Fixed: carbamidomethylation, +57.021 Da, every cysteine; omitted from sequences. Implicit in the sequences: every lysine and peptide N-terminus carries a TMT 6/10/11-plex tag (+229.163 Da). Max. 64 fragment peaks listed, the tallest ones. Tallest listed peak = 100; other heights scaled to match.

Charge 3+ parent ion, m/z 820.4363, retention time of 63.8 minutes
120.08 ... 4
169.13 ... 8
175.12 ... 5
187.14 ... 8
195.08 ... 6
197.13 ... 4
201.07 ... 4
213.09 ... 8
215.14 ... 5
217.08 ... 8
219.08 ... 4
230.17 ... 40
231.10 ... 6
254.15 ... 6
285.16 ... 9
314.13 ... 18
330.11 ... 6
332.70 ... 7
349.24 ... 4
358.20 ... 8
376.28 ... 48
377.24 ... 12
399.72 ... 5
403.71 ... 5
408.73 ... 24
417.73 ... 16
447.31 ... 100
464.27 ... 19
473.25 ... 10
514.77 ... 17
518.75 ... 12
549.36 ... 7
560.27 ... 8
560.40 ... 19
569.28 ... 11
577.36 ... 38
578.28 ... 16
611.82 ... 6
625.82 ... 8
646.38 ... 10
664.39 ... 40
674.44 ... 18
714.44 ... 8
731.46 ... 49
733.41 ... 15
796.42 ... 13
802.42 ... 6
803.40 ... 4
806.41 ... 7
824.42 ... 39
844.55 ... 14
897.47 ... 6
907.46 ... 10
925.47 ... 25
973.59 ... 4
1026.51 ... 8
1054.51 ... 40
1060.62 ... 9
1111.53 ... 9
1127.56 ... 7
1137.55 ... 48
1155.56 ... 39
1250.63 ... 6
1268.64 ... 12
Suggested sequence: FSLSCTETLMSELGNIAK
Est. probability: 99%
Competing matches: none found
Modified residues: only the fixed ones
Elemental formula: C101[13C]8H181N23[15N]2O34S2
Precursor error: +0.7 ppm
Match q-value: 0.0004
Source protein: Guanine deaminase (Gda, Q9WTT6)
Taxon: Rattus norvegicus
Neutral mass: 2458.287 Da
Assigned peaks:
120.08 immonium F
187.14 TL-CO internal
197.13 TL-H2O internal
201.07 MS-H2O internal
213.09 TE-H2O internal
215.14 TL internal
217.08 SE internal
219.08 MS internal
230.17 tag ion
231.10 TE internal
285.16 LGN internal
349.24 a1
376.28 y1
377.24 b1
447.31 y2
464.27 b2
549.36 a3
560.40 y3
577.36 b3
646.38 b4-H2O
664.39 b4
674.44 y4
714.44 y5-NH3
731.46 y5
796.42 a5
806.41 b5-H2O
824.42 b5
844.55 y6
897.47 a6
907.46 b6-H2O
925.47 b6
973.59 y7
1026.51 a7
1054.51 b7
1060.62 y8
1127.56 a8
1137.55 b8-H2O
1155.56 b8
1250.63 b9-H2O
1268.64 b9

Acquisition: organism=Rattus norvegicus. Experimental condition: material: whole brain. The digesting enzyme was trypsin. How were the spectra acquired? On Orbitrap Fusion, using HCD.